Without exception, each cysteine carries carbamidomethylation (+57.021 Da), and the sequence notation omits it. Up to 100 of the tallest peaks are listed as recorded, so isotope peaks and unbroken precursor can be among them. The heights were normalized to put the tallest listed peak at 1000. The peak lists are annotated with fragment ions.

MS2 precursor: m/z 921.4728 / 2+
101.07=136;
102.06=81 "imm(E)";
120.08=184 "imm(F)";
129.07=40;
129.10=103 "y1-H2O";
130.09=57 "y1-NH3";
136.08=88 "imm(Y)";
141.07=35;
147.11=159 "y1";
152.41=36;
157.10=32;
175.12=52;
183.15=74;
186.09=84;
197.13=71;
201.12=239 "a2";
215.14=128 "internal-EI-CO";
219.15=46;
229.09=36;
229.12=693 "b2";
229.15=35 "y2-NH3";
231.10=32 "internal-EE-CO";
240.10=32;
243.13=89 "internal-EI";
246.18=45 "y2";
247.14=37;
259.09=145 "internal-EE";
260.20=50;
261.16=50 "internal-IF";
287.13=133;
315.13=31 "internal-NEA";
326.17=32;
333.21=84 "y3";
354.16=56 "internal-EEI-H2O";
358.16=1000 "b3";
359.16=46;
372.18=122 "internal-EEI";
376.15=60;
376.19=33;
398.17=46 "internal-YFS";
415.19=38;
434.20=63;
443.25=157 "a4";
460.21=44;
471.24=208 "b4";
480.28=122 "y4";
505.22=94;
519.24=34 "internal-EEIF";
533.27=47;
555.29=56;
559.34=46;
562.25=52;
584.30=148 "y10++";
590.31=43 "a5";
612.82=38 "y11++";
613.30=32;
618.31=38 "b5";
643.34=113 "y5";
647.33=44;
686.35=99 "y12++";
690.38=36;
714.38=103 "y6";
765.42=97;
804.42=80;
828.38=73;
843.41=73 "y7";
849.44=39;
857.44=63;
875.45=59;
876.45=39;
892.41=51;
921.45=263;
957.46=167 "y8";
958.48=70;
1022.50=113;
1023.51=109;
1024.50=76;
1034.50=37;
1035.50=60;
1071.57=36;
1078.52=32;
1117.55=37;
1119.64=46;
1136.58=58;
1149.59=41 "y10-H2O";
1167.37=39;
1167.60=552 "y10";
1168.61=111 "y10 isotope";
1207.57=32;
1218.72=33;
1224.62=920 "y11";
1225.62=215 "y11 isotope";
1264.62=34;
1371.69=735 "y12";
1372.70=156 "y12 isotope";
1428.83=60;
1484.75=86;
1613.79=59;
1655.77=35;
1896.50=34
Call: VEEIFGPINEAYFSVK (99%)
PTMs: none
Chemical formula: C87H128N18O26
Calculated mass: 1840.9247 Da
Bonds covered: 13 of 15
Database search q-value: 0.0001

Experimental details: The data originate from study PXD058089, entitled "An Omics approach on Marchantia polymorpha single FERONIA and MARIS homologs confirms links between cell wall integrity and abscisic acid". The sample comes from Marchantia polymorpha. Conditions of this sample: run type: fraction series; material: thallus with rhizoids; pooled conditions: Tak-1, Tak-2, Mpfer-1, Mpmri-1; extract: strong cation exchange fractionation; fraction: SCX fraction 5. The digesting enzyme was trypsin. Setup: Q Exactive Plus, HCD.